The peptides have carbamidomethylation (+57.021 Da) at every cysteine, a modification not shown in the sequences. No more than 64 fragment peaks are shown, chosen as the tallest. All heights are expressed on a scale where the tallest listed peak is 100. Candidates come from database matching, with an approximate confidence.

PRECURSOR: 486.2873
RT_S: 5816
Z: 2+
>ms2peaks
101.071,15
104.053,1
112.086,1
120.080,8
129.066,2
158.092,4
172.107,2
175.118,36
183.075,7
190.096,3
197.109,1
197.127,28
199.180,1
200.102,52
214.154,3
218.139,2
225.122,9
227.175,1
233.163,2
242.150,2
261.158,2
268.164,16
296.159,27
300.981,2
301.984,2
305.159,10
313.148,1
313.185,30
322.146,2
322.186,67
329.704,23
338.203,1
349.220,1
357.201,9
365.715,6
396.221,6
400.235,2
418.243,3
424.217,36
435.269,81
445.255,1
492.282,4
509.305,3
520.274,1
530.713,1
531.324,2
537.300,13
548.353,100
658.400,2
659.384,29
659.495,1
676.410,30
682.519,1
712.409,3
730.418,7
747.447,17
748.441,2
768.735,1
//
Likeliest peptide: [Gln->pyro-Glu]-QLAQLLFR
Posterior probability: 0.99
Theoretical neutral mass: 970.5600 Da | Mass error: +0.0 ppm | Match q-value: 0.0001 | Observed mass: 970.560 Da | Residues whose order the peaks leave open: Q1-L2
Annotated peaks: 101.07 Imm-Q; 112.09 Imm-R-NH3; 120.08 Imm-F; 158.09 y1-NH3; 172.11 int(AQ-CO); 175.12 y1; 197.13 a2; 199.18 int(LL-CO); 200.10 int(AQ); 214.15 int(QL-CO); 225.12 b2; 227.18 int(LL); 233.16 int(LF-CO); 242.15 int(QL); 261.16 int(LF); 268.16 a3; 296.16 b3; 305.16 y2-NH3; 313.19 int(LAQ); 322.19 y2; 365.72 y6-NH3²⁺; 396.22 a4; 418.24 y3-NH3; 424.22 b4; 435.27 y3; 509.31 a5; 520.27 b5-NH3; 531.32 y4-NH3; 537.30 b5; 548.35 y4; 659.38 y5-NH3; 676.41 y5; 730.42 y6-NH3; 747.45 y6

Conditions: The specimen is from Marchantia polymorpha. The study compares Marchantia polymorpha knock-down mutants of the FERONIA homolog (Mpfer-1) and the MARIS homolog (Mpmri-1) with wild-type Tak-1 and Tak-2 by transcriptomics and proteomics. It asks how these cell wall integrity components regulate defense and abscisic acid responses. The sample: run type: fraction series; material: thallus with rhizoids; pooled conditions: Tak-1, Tak-2, Mpfer-1, Mpmri-1; extract: strong cation exchange fractionation; fraction: SCX fraction 7. Enzymatic digestion was performed using trypsin. Tandem mass spectra were obtained on Q Exactive Plus by means of HCD fragmentation.